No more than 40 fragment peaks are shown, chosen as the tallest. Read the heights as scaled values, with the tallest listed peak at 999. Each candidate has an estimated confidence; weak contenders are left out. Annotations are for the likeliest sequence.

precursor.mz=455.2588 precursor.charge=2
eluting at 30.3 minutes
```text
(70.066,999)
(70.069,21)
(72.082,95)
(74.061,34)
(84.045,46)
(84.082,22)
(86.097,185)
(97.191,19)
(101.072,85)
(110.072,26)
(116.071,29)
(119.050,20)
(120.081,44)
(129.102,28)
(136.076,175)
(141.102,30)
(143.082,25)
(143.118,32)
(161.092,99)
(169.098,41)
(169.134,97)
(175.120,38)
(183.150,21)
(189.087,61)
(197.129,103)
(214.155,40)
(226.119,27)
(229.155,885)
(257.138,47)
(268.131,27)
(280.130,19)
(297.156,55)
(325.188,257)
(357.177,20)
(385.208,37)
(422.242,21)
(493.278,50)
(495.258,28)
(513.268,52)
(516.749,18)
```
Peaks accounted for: y2 +PL 229.155, b2 +TS 189.087, b4 +PV 385.208, b5 +Q 513.268, b3-H2O 268.131, b5-H2O 495.258, a1 74.061, a2 161.092, PA-CO internal 141.102, PA internal 169.098, PV-CO internal 169.134, PV internal 197.129, QP internal 226.119, QPA internal 297.156, PVQ internal 325.188, PVQP internal 422.242, PVQPA internal 493.278, Imm-P 70.066, Imm-V 72.082, Imm-Q-NH3 84.045, Imm-L/I 86.097, Imm-Q 101.072
Potential peptides: {"TSPVQPAPL": "95%"}
Modifications: none
Elemental formula: C41H68N10O13
Monoisotopic mass: 908.4967 Da
Mass error: +6.9 ppm
Intensity explained: 84%
Bonds covered: 4 of 8
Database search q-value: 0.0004
Source protein: Vitellogenin B (A0A4Y5R7W2)
Position in protein: 598-606
Cleavage: one end was not made by the enzyme
Order not shown by the fragments: T1-S2, P3-V4, P6-A7, P8-L9

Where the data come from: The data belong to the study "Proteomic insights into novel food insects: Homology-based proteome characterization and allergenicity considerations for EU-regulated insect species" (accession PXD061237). Sample details: material: dried whole insect powder. The peptides come from proteins digested with trypsin. Which instrument? Q Exactive HF.